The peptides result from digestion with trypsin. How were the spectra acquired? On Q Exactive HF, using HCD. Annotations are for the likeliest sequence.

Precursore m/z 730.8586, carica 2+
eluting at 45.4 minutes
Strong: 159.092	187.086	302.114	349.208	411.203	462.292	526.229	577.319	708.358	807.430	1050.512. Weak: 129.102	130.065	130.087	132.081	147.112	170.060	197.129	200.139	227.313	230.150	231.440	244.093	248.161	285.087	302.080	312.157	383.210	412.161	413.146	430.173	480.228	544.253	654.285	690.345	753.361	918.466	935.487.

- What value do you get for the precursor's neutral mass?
  1459.703 Da, calculated as (m/z − 1.00728) × 2.

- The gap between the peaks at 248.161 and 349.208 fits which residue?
  Gap: 101.047 | Match: threonine (T) | Residue mass: 101.048

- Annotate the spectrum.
  129.102 y1-H2O, 130.087 y1-NH3, 147.112 y1, 159.092 immonium W, 197.129 a2, 230.150 y2-H2O, 244.093 DQ internal, 248.161 y2, 302.114 WD internal, 349.208 y3, 383.210 a3, 411.203 b3, 430.173 WDQ internal, 462.292 y4, 526.229 b4, 577.319 y5, 654.285 b5, 690.345 y6-H2O, 708.358 y6, 753.361 b6, 807.430 y7, 918.466 y8-NH3, 935.487 y8, 1050.512 y9

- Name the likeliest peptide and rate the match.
  1. (pyro)-QLWDQVMDLTTK, probability 99%

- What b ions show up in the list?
  b3, b4, b5 and b6.

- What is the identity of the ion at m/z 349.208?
  m/z 349.208 is identified as y3, representing the last 3 residues (TTK), charge 1+.

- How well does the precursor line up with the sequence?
  +0.6 ppm, based on a calculated m/z of 730.8581.